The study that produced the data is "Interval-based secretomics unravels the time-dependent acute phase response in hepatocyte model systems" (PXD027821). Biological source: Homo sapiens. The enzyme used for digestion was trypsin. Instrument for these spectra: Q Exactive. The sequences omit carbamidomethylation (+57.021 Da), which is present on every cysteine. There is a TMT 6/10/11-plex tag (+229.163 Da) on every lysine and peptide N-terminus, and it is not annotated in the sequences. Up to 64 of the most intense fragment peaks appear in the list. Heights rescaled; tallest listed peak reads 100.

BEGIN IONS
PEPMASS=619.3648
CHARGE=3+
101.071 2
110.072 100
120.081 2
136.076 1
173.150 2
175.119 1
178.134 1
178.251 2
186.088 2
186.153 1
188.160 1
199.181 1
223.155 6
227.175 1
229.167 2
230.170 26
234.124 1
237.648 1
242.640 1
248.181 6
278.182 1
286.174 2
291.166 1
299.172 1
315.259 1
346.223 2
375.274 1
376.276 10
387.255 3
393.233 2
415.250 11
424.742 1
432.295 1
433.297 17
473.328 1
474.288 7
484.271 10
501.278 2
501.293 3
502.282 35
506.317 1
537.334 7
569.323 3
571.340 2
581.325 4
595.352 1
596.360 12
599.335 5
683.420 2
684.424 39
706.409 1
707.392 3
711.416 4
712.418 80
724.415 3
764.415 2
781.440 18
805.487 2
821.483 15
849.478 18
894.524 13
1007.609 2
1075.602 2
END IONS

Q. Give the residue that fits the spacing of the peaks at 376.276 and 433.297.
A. The step is 57.021; glycine (G) has residue mass 57.021 and matches it.

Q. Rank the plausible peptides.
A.
  GQSPLHILGQYGK - secure

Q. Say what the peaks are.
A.
101.071: immonium Q
110.072: immonium H
136.076: immonium Y
186.088: int. GQ
199.181: int. IL-CO
227.175: int. IL
230.170: intact tag
299.172: int. LGQ
376.276: y1
387.255: a2
415.250: b2
433.297: y2
474.288: a3
484.271: b3-H2O
502.282: b3
571.340: a4
581.325: b4-H2O
596.360: y3
599.335: b4
684.424: a5
706.409: y4-H2O
707.392: y4-NH3
712.418: b5
724.415: y4
764.415: y5-NH3
781.440: y5
821.483: a6
849.478: b6
894.524: y6
1007.609: y7

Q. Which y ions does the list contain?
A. y1, y2, y3, y4, y5, y6 and y7.